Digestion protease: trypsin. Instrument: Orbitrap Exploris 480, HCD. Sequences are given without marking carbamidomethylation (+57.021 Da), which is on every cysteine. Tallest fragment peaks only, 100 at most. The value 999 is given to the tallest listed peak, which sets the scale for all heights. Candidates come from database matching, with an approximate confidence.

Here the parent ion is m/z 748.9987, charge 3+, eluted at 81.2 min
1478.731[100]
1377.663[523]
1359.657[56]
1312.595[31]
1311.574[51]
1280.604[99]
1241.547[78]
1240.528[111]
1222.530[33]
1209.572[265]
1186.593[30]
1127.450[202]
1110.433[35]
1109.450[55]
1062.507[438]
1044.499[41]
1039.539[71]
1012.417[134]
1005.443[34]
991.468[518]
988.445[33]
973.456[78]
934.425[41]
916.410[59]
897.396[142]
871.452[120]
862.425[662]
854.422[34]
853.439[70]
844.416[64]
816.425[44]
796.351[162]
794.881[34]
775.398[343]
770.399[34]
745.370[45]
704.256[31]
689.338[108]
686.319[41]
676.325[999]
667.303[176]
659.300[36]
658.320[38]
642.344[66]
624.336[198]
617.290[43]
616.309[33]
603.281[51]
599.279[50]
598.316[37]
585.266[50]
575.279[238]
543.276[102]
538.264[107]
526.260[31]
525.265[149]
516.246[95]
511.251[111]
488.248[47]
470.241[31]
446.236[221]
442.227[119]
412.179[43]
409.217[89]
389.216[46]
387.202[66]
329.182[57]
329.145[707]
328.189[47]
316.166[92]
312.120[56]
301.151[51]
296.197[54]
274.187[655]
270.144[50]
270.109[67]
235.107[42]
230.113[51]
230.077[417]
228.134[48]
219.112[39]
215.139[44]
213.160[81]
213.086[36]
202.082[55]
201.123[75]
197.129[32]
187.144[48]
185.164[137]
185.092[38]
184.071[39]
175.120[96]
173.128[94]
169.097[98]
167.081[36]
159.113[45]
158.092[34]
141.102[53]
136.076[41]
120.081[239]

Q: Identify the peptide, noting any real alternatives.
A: VIDFDENTALDDTEEESFR (prob. 99%)

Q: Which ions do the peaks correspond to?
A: 175.120 y1, 409.217 y3, 538.264 y4, 667.303 y5, 796.351 y6, 897.396 y7, 1012.417 y8, 1127.450 y9, 1240.528 y10, 1311.574 y11, 213.160 b2, 328.189 b3, 934.425 b8, 1005.443 b9, 158.092 y1-NH3, 1109.450 y9-H2O, 1110.433 y9-NH3, 1222.530 y10-H2O, 916.410 b8-H2O, 988.445 b9-NH3, 185.164 a2, 120.081 imm. F

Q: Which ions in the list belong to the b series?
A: b2, b3, b8 and b9.

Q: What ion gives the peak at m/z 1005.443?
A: m/z 1005.443 is assigned as b9, that is, the first 9 residues (VIDFDENTA), charge 1+.